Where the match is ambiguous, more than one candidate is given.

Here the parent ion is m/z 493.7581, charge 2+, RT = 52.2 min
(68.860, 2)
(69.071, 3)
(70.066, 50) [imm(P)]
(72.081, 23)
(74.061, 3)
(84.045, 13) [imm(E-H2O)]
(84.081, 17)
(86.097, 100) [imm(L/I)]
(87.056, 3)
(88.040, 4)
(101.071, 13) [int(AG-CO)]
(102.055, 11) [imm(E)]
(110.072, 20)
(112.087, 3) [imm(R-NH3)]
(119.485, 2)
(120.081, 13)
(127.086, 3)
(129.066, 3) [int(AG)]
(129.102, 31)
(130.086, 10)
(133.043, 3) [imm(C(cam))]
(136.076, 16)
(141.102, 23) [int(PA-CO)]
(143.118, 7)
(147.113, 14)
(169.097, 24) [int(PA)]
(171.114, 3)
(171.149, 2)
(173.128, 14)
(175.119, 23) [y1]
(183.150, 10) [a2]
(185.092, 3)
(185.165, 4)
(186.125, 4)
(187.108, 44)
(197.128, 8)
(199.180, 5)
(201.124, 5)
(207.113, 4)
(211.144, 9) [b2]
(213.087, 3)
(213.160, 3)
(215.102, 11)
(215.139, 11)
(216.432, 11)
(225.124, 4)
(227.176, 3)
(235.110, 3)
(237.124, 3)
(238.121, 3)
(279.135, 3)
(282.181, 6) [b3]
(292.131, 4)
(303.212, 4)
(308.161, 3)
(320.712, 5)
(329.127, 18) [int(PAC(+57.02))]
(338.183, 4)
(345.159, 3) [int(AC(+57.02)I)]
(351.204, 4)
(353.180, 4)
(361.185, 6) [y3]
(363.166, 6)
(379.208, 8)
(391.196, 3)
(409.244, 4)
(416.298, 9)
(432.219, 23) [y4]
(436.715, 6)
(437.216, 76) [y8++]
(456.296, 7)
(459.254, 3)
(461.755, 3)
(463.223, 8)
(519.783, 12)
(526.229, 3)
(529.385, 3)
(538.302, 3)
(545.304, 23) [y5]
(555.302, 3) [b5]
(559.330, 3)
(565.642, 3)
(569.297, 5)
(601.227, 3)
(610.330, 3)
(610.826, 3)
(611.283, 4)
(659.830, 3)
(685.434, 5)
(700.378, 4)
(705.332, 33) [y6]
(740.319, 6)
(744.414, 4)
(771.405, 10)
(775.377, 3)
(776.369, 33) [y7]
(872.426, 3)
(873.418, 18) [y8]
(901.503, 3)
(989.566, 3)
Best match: IPAC(+57.02)IAGER (prob. 99%)
Modified residues: carbamidomethylation on C4; Elemental formula: C41H71N13O13S; Theoretical neutral mass: 985.5015 Da; Mass error: +0.1 ppm; Share of listed intensity explained: 51%; Precursor neutral mass: 985.502 Da

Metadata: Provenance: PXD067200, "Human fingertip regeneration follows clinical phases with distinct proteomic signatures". Taxon: Homo sapiens. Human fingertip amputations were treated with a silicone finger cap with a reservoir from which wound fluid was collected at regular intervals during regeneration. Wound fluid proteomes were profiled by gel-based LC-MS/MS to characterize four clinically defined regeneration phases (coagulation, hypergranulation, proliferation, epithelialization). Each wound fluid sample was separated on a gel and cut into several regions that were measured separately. Proteolysis was carried out with trypsin. The instrument used was Q Exactive HF.